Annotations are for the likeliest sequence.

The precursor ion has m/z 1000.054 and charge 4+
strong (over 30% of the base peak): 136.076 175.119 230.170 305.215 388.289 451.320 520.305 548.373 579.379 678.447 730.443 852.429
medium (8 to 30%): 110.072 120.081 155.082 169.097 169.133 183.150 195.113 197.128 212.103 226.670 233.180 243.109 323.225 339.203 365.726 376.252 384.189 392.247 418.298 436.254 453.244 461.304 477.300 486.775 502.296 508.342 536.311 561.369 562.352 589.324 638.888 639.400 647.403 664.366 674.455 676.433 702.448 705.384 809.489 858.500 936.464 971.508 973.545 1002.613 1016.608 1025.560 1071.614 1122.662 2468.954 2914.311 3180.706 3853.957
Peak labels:
m/z 451.320: y1 +K[TMTpro]
m/z 579.379: y2 +Q
m/z 678.447: y3 +V
m/z 809.489: y4 +M
m/z 1025.560: y6 +TD
m/z 392.247: b1 +[TMTpro]-S
m/z 520.305: b2 +Q
m/z 730.443: b4 +PL
m/z 858.500: b5 +Q
m/z 1071.614: b7 +NV
m/z 1016.608: b13++
m/z 561.369: y2-H2O
m/z 562.352: y2-NH3
m/z 502.296: b2-H2O
m/z 702.448: a4
m/z 339.203: internal QPL
m/z 453.244: internal PLQN
m/z 674.455: internal LQK[TMTpro]
m/z 136.076: immonium Y
m/z 305.215: whole tag
Likeliest peptide: [TMTpro]-SQPLQNVSTVLQK[TMTpro]PNPLYNQNTDMVQK[TMTpro]
Certainty: probable, 90%
Next best: none found
Mods: a TMTpro tag on the N-terminus, a TMTpro tag on K13 and a TMTpro tag on K27 | Formula: C157[13C]21H293N41[15N]6O53S | Calculated mass: 3996.1924 Da | Bond coverage: 11 of 26 | From protein: Isoform 2 of Clathrin interactor 1 (CLINT1, Q14677-2) | Residues: 441-467 | Species: Homo sapiens | Residues the ladder does not order: P3-L4, N6-V7, S8-K13, P14-N21, T22-D23

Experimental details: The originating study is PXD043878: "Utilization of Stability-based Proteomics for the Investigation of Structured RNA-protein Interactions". Species: Homo sapiens. Conditions of this sample: strain: LNCaP; material: nuclear lysate. Proteolysis: trypsin. Fragment spectra were generated by HCD and measured on Orbitrap Exploris 480.